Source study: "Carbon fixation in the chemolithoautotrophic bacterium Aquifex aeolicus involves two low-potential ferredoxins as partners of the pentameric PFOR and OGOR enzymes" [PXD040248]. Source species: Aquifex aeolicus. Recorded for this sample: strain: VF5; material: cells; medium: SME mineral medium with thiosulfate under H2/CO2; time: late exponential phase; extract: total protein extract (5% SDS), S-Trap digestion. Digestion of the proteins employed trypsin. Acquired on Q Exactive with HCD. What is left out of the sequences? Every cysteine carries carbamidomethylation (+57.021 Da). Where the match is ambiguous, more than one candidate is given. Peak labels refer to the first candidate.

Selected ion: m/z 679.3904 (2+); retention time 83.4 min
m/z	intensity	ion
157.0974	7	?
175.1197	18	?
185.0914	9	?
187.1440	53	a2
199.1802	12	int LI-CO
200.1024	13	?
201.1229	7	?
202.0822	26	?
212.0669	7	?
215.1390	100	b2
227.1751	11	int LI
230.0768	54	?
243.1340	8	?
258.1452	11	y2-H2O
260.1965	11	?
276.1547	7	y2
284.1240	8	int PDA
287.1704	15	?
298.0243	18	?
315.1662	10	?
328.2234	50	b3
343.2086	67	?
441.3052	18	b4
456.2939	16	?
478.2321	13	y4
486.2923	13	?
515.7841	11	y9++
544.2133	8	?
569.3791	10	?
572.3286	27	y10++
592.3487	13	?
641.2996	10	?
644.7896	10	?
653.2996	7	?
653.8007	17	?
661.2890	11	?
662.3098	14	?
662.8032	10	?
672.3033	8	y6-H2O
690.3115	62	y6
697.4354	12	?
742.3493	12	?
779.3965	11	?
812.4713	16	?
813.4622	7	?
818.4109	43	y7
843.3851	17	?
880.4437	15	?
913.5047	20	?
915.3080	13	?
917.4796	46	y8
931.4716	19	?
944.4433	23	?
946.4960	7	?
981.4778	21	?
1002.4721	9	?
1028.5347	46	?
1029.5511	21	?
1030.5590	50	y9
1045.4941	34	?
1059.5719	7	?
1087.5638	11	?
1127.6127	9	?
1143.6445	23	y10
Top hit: TLIIVKPDAMEK 99%
Modified residues: none
Elemental formula: C61H108N14O18S
Calculated monoisotopic mass: 1356.7687 Da
Mass error: -1.8 ppm
Matched intensity: 43%
Bonds covered: 7 of 11
Protein match: Nucleoside diphosphate kinase (ndk, O67528)
Location: 6-17
Neutral mass: 1356.766 Da
Order not shown by the fragments: T1-L2, P7-D8, A9-M10, E11-K12
Probable second peptide in the scan: SGGLTTTTAEM[+15.9949]FK, 2+, precursor 680.33. Ions: b3 202.0822, b4 315.1662, y5 641.2996, y6 742.3493, y8 944.4433, y9 1045.4941